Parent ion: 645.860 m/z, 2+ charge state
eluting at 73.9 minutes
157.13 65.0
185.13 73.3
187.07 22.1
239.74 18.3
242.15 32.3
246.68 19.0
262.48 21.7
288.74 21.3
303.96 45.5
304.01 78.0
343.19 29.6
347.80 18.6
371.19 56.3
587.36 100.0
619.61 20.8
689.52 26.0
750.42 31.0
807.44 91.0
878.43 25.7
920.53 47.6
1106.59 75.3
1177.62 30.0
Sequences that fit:
- IAGEIGYPVMIK 99%
Molecular formula: C60H99N13O16S; Matched intensity: 66%; Backbone bonds with an ion: 7 of 11; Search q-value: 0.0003; Organism: Danio rerio; Neutral mass: 1289.705 Da; Residues whose order the peaks leave open: P8-K12
Fragment ions:
157.13 65.0 (a2)
185.13 73.3 (b2)
187.07 22.1 (internal-GE)
239.74 18.3 (unassigned)
242.15 32.3 (b3)
246.68 19.0 (unassigned)
262.48 21.7 (unassigned)
288.74 21.3 (unassigned)
303.96 45.5 (unassigned)
304.01 78.0 (unassigned)
343.19 29.6 (unassigned)
347.80 18.6 (unassigned)
371.19 56.3 (b4)
587.36 100.0 (y5)
619.61 20.8 (unassigned)
689.52 26.0 (unassigned)
750.42 31.0 (y6)
807.44 91.0 (y7)
878.43 25.7 (unassigned)
920.53 47.6 (y8)
1106.59 75.3 (y10)
1177.62 30.0 (y11)

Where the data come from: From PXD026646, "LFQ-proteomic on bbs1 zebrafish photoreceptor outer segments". Sample from Danio rerio. Outer segments isolated from dissected retinae, sucrose gradient enrichment, iST kit digestion (trypsin), iRT spike-in; nanoLC C18 (M-Class) on Q Exactive HF-X, DDA top20 HCD, label-free quantification. The sample: material: photoreceptor outer segments (retina); genotype: wild type sibling; time: adult, 5 months; extract: sucrose gradient enriched outer segments. The protease used was trypsin. Fragmentation = HCD.